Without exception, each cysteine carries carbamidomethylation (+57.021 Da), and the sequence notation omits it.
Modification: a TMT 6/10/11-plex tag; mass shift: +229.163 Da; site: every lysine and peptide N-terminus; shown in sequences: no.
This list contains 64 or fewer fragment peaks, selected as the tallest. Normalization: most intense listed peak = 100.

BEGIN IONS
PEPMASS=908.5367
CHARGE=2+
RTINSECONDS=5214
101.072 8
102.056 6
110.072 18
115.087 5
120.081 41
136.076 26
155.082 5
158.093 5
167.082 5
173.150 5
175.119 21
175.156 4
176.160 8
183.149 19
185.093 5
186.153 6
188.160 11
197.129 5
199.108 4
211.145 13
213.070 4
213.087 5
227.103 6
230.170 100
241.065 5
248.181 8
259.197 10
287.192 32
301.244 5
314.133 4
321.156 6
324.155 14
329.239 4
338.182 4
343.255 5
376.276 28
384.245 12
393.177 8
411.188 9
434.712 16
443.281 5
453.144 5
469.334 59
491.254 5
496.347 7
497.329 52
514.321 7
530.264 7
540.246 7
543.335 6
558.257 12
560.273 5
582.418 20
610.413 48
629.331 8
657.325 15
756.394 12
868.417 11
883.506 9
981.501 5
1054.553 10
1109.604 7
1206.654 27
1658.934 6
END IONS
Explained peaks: 230.170 -> cleaved tag | 469.334 -> a3 | 497.329 -> b3 | 610.413 -> b4 | 120.081 -> Imm-F | 287.192 -> b1 | 1206.654 -> y10 | 136.076 -> Imm-Y | 175.119 -> y1 | 582.418 -> a4 | 183.149 -> internal-PI-28 | 657.325 -> internal-PPESFV | 324.155 -> internal-PPE | 211.145 -> internal-PI | 384.245 -> b2 | 558.257 -> internal-PPESF | 259.197 -> a1 | 411.188 -> internal-PPES | 883.506 -> y7 | 1109.604 -> y9 | 321.156 -> y2-17 | 227.103 -> internal-PE | 102.056 -> Imm-E | 560.273 -> internal-PESFV | 158.093 -> y1-17 | 314.133 -> internal-PES | 338.182 -> y2 | 199.108 -> internal-PE-28
Suggested sequence: GPILPPESFVVLYR
How sure: firm
Theoretical neutral mass: 1815.0497 Da; Matched intensity: 68%; Backbone bonds with an ion: 8 of 13; Source protein: Procollagen C-endopeptidase enhancer 1 (Pcolce, Q61398); Position in protein: 432-445; Taxon: Mus musculus; Measured neutral mass: 1815.059 Da; Stretches of unproven order: P6-E7, S8-L12

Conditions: The sample analysed here came from Mus musculus. Conditions of this sample: material: skeletal muscle. Digestion was done with trypsin. Instrument = Q Exactive HF.